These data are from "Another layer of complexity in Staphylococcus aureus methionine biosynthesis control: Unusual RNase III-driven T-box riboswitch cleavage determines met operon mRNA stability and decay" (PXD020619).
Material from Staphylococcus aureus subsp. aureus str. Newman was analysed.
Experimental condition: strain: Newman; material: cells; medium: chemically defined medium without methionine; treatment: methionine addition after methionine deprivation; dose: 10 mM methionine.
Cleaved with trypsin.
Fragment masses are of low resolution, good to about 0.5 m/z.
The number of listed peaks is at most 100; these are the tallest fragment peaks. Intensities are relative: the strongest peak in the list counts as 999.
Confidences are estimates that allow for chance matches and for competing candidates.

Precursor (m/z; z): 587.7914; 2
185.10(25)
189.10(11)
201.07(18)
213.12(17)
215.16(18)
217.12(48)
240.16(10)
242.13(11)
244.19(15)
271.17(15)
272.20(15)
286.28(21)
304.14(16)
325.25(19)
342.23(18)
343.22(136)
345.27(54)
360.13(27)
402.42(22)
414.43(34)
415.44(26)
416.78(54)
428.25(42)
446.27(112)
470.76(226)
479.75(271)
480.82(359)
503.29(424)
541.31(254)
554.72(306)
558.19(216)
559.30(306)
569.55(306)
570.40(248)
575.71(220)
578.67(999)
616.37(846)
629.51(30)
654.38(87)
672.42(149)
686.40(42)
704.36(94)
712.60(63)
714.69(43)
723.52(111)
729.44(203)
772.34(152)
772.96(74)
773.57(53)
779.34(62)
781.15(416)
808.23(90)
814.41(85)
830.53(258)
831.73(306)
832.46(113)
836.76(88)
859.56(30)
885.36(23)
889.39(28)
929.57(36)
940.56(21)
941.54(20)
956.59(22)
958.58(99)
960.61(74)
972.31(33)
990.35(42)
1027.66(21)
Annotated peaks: {"y1": 185.10, "y2": 286.28, "y3": 343.22, "y4": 503.29, "y5": 616.37, "y6": 729.44, "y7": 830.53, "y8": 958.58, "y8++": 479.75, "b2": 217.12, "b3": 345.27, "b4": 446.27, "b5": 559.30, "b6": 672.42, "b7": 832.46, "b8": 889.39, "y8-H2O": 940.56, "y8-H2O++": 470.76, "b4-H2O": 428.25, "b5-H2O": 541.31, "b6-H2O": 654.38, "b7-H2O": 814.41, "a2": 189.10, "p-H2O++": 578.67}
Sequences that fit:
1. SEQTLIC[Carbamidomethyl]GTR[Label:13C(6)15N(4)] (very strong)
Molecular formula: C40[13C]6H81N11[15N]4O18S | Precursor mass error: -0.4 ppm | From protein: UDP-glucose 4-epimerase (capE, A0A0H3K6B9) | Position in protein: 154-163 | Organism: Staphylococcus aureus | Measured neutral mass: 1173.568 Da